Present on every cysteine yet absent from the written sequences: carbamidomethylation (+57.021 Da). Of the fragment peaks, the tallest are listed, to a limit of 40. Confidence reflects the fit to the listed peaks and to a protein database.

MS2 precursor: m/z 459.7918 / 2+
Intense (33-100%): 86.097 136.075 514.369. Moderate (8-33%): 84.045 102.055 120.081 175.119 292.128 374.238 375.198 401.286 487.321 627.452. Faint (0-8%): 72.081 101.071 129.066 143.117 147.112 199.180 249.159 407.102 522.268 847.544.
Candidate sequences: {"AGYLLLLR": 0.99}
Modifications: none | Chemical formula: C44H75N11O10 | Theoretical neutral mass: 917.5698 Da | Intensity explained: 75% | Bond coverage: 6 of 7 | Source protein: GGDEF domain protein (PP_0165, Q88RG5) | Organism: Pseudomonas putida | Precursor neutral mass: 917.569 Da | Residues whose order the peaks leave open: none
Fragment assignments: 86.097 = immonium L/I, 101.071 = a2, 129.066 = b2, 136.075 = immonium Y, 175.119 = y1, 292.128 = b3, 401.286 = y3, 514.369 = y4, 627.452 = y5, 847.544 = y7

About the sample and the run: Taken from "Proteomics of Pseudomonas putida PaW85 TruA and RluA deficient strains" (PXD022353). Material from Pseudomonas putida KT2440 was analysed. Recorded for this sample: strain: PaW85 (KT2440 isogenic); material: whole cells; genotype: rluA deletion; medium: M9 glucose + casamino acids; time: mid-log phase. Proteolysis: trypsin. Instrument for these spectra: LTQ Orbitrap XL.